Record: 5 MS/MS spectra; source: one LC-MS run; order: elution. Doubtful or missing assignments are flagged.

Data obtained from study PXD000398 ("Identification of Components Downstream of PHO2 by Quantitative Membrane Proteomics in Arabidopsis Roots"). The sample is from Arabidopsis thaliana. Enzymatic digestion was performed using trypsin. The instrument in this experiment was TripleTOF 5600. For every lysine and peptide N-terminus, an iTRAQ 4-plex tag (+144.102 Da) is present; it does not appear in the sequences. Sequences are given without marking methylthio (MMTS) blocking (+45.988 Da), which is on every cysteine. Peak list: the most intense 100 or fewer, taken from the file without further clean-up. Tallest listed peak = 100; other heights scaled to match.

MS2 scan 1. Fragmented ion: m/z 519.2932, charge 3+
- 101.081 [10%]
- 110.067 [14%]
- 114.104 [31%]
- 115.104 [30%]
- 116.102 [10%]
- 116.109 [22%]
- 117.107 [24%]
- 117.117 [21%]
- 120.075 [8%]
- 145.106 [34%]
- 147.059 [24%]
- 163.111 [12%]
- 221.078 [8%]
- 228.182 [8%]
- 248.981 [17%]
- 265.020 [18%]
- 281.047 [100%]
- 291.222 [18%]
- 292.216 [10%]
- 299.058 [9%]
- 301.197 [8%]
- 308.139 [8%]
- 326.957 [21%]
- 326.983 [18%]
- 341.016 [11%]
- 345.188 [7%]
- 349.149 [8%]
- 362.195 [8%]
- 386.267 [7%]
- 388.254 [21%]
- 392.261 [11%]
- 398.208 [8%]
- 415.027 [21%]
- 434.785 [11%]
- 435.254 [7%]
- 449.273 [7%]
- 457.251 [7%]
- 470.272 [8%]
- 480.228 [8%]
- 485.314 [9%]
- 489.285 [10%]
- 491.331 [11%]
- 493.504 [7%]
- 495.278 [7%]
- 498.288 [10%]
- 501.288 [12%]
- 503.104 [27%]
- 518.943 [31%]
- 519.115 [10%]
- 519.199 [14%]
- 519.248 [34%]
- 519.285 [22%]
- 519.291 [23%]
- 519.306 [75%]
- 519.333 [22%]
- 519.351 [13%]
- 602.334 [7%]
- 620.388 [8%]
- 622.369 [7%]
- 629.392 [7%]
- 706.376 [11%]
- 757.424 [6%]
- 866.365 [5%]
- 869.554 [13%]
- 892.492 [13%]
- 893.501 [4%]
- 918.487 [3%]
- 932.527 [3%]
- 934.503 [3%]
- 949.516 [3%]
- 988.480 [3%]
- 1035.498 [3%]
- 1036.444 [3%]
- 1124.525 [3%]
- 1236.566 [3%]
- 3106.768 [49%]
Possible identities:
  LINHENAEVTK, 90%
Molecular formula: C62[13C]6H114N18[15N]2O21 | Mass error: -2.0 ppm | Cleavages seen: 4 of 10 | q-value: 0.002 | Residues whose order the peaks leave open: L1-N3, E5-E8, T10-K11
Labelled peaks: 392.261 y2, 491.331 y3, 934.503 y7, 485.314 b3, 622.369 b4, 918.487 b7-H2O, 519.291 precursor+++, 114.104 tag reporter, 115.104 tag reporter, 116.102 tag reporter, 116.109 tag reporter, 117.107 tag reporter, 117.117 tag reporter

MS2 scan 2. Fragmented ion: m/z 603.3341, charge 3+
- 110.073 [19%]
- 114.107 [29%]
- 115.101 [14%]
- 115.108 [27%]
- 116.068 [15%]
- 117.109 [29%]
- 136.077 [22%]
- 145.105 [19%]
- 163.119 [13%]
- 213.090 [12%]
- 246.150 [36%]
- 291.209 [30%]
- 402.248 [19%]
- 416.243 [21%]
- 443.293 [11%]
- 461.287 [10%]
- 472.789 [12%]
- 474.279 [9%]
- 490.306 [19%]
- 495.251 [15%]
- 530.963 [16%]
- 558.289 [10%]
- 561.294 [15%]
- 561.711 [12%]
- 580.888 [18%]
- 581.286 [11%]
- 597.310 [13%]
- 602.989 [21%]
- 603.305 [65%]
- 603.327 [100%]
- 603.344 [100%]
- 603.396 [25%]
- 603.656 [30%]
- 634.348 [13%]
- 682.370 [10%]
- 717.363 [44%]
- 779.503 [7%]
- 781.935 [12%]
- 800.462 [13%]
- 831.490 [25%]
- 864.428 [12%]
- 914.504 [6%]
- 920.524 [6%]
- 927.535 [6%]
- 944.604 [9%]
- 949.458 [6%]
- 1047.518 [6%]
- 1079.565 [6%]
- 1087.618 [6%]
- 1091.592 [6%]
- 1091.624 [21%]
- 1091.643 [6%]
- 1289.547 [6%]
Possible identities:
  TSKPEIFPASTDAR, 60%
Labelled peaks: 717.363 y7, 864.428 y8, 831.490 b5, 416.243 b5++, 472.789 b6++, 1091.643 b7, 781.935 b12++, 927.535 b6-NH3, 114.107 tag reporter, 115.101 tag reporter, 115.108 tag reporter, 117.109 tag reporter

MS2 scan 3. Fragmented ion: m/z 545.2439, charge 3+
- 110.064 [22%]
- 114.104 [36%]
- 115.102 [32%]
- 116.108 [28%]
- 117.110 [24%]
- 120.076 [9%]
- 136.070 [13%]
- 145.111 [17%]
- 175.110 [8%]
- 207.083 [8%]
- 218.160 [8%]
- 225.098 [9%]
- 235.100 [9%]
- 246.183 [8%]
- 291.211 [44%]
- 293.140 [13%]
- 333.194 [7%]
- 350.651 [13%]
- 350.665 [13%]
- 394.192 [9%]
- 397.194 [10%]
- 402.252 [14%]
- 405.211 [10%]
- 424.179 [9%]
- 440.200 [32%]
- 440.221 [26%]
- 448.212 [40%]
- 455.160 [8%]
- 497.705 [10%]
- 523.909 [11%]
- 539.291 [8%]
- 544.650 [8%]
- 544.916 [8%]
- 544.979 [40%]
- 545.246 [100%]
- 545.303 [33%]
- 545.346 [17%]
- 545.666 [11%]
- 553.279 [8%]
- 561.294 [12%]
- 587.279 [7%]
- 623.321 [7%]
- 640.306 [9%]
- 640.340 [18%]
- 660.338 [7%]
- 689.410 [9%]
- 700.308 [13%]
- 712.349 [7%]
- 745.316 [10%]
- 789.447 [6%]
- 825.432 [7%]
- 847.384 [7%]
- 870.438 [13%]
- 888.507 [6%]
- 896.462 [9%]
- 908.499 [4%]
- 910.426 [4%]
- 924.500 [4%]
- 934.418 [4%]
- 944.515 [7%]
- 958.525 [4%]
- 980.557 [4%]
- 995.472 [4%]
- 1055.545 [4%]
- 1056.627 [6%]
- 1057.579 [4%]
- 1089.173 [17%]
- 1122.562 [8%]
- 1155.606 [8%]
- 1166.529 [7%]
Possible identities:
  TSDHDFM(+15.99)SICK, 50%
  TSDHDFM(+15.99)SLCK, 50%
I/L variants: identical fragment masses.
Labelled peaks, assuming the first: 291.211 y1, 640.340 y4, 394.192 y5++, 934.418 y6, 333.194 b2, 448.212 b3, 293.140 b4++, 700.308 b5, 350.651 b5++, 847.384 b6, 424.179 b6++, 497.705 b7++, 218.160 a1, 523.909 precursor-CH4SO+++, 545.246 precursor+++, 114.104 tag reporter, 115.102 tag reporter, 116.108 tag reporter, 117.110 tag reporter

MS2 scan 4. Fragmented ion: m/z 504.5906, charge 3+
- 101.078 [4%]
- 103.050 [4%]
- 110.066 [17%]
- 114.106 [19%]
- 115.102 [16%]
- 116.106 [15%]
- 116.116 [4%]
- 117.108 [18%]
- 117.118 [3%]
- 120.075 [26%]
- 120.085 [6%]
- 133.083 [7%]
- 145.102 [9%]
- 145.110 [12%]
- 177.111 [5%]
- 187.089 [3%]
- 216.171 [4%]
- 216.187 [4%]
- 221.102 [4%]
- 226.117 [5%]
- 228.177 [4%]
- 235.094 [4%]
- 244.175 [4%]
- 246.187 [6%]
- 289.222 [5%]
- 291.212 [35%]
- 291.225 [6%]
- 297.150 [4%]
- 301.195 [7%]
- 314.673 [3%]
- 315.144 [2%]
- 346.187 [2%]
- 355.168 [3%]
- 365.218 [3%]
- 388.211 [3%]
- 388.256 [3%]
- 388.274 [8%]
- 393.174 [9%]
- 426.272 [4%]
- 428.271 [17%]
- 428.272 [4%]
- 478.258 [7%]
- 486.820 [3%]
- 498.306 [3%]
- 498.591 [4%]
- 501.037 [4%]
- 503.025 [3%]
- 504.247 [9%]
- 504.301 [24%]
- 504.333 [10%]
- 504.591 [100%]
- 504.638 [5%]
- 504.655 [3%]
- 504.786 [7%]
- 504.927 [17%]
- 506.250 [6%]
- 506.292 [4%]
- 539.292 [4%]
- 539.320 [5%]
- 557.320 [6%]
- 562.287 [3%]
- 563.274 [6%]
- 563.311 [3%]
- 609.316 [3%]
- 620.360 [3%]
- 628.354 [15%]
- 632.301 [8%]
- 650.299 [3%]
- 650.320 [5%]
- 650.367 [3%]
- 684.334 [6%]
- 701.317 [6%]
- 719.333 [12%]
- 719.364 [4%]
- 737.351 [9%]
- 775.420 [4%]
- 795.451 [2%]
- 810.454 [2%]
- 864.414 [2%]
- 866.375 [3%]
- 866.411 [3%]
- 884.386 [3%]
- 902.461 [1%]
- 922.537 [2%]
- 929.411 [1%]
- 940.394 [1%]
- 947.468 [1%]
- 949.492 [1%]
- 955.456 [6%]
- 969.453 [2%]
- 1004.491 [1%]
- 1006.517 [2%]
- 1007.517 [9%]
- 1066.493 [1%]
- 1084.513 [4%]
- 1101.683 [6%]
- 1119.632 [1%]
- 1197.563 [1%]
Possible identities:
  VCLGSSFAEHK, 99%
Molecular formula: C60[13C]6H106N16[15N]2O18S2 | Mass error: -1.1 ppm | Cleavages seen: 10 of 10 | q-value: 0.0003 | Residues whose order the peaks leave open: none
Labelled peaks: 291.212 y1, 428.272 y2, 557.320 y3, 628.354 y4, 775.420 y5, 388.211 y5++, 949.492 y7, 1006.517 y8, 244.175 b1, 393.174 b2, 506.250 b3, 563.274 b4, 650.320 b5, 737.351 b6, 955.456 b8, 1084.513 b9, 632.301 b5-H2O, 719.333 b6-H2O, 866.411 b7-H2O, 1066.493 b9-H2O, 478.258 a3, 498.591 precursor-H2O+++, 504.591 precursor+++, 145.110 tag ion, 114.106 tag reporter, 115.102 tag reporter, 116.106 tag reporter, 116.116 tag reporter, 117.108 tag reporter, 117.118 tag reporter

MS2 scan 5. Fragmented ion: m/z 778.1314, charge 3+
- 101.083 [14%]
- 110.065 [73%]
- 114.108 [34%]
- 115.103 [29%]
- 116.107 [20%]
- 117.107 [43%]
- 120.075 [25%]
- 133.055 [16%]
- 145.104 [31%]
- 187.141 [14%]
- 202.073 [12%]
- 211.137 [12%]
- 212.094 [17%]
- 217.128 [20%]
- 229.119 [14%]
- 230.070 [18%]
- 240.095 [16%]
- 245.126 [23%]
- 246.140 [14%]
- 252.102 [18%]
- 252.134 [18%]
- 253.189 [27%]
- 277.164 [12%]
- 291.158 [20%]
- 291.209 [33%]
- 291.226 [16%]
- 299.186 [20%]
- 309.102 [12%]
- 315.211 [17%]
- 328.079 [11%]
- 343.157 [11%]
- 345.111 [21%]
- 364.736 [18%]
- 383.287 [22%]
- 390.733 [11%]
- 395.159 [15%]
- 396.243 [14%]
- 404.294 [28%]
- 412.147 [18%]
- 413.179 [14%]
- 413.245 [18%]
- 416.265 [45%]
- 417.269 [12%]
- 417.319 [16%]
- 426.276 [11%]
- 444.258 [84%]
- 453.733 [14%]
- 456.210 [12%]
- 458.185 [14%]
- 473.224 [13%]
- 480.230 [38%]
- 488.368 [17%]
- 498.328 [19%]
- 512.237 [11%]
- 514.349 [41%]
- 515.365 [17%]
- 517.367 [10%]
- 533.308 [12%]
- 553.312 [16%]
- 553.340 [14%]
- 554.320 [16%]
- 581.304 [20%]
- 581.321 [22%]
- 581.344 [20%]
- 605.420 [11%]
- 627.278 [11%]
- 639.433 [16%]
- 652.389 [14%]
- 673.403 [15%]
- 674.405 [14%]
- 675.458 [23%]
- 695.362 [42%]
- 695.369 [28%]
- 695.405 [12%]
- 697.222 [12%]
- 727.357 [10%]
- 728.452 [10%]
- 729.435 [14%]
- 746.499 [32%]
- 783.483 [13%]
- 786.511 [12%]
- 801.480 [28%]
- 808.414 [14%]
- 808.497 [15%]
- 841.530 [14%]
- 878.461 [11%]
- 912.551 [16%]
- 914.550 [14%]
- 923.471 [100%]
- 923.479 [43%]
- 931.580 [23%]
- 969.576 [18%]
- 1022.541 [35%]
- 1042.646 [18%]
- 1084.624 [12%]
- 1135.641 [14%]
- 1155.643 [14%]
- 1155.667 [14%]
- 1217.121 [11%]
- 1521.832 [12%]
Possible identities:
  KVPDLAENFVNAAASLLK, 90%
Molecular formula: C98[13C]9H178N25[15N]3O29 | Mass error: +8.4 ppm | Cleavages seen: 7 of 17 | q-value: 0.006 | Residues whose order the peaks leave open: K1-D4, A6-N8, F9-V10, N11-A12, A14-L16, L17-K18
Labelled peaks: 404.294 y2, 675.458 y5, 746.499 y6, 931.580 y8, 728.452 b4, 364.736 b4++, 841.530 b5, 1155.667 b8, 914.550 y8-NH3, 114.108 tag reporter, 115.103 tag reporter, 116.107 tag reporter, 117.107 tag reporter